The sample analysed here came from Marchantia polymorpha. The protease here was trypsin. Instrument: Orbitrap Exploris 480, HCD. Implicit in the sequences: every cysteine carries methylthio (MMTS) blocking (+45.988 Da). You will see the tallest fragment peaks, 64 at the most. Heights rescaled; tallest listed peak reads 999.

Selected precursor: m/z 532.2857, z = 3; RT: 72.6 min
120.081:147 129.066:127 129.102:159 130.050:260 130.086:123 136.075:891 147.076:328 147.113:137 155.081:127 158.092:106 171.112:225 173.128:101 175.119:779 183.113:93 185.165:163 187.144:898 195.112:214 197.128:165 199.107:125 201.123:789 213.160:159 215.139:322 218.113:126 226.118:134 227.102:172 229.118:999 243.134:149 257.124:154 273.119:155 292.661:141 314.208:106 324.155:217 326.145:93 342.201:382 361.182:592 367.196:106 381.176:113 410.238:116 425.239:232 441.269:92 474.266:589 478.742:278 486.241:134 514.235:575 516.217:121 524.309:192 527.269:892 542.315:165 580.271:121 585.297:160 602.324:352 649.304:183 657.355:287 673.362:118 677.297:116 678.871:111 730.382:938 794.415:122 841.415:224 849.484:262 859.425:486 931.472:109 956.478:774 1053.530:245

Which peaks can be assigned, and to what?
175.119 -> y1 | 361.182 -> y3 | 474.266 -> y4 | 602.324 -> y5 | 673.362 -> y6 | 730.382 -> y7 | 859.425 -> y8 | 956.478 -> y9 | 478.742 -> y9++ | 1053.530 -> y10 | 527.269 -> y10++ | 229.118 -> b2 | 342.201 -> b3 | 441.269 -> b4 | 542.315 -> b5 | 158.092 -> y1-NH3 | 585.297 -> y5-NH3 | 292.661 -> y5-H2O++ | 841.415 -> y8-H2O | 524.309 -> b5-H2O | 201.123 -> a2 | 314.208 -> a3 | 129.066 -> internal GA | 171.112 -> internal IG | 185.165 -> internal LV-CO | 195.112 -> internal PP | 199.107 -> internal TP | 213.160 -> internal LV | 215.139 -> internal EL-CO | 227.102 -> internal PE | 243.134 -> internal EL | 257.124 -> internal GAQ | 324.155 -> internal PPE | 381.176 -> internal PPEG | 580.271 -> internal PPEGAQ

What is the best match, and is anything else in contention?
VELVTPPEGAQIGER
Confidence: 99%
Likely also present: RDQNYPGAIAIHHPNVAEK, 4+, precursor 533.27. Ions: 147.113 -> y1 | 514.235 -> b4 | 657.355 -> y6 | 677.297 -> b5 | 794.415 -> y7 | 931.472 -> y8